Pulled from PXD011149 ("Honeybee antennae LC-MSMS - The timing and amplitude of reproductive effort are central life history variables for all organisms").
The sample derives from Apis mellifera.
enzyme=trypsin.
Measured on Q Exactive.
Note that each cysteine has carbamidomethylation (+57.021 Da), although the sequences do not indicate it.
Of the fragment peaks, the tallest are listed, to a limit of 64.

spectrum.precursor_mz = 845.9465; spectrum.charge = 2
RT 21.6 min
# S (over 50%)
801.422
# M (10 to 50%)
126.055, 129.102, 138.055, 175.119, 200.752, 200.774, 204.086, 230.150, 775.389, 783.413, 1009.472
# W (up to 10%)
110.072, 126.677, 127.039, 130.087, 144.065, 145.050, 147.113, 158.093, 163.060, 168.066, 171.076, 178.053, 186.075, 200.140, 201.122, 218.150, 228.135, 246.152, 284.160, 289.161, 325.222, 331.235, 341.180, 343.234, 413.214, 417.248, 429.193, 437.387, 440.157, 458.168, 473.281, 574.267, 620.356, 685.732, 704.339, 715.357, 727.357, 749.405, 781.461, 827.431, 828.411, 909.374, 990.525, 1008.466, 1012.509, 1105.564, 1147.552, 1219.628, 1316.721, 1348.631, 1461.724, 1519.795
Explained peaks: 147.11 = y1 +K; 218.15 = y2 +A; 331.24 = y3 +I; 620.36 = y6 +TST; 749.41 = y7 +E; 1105.56 = y10 +ENI; 1219.63 = y11 +N; 1461.72 = y13 +IE; 230.15 = b2 +TK; 343.23 = b3 +I; 715.36 = b6 +ENE; 129.10 = y1-H2O; 130.09 = y1-NH3; 200.14 = y2-H2O; 201.12 = y2-NH3; 325.22 = b3-H2O
Rank 1: TKIENENIETSTIAK, high, 90%
Modifications: none | Chemical formula: C71H123N19O28 | Theoretical neutral mass: 1689.8785 Da | Precursor error: -0.0 ppm | Protein's organism: Apis mellifera | Observed mass: 1689.878 Da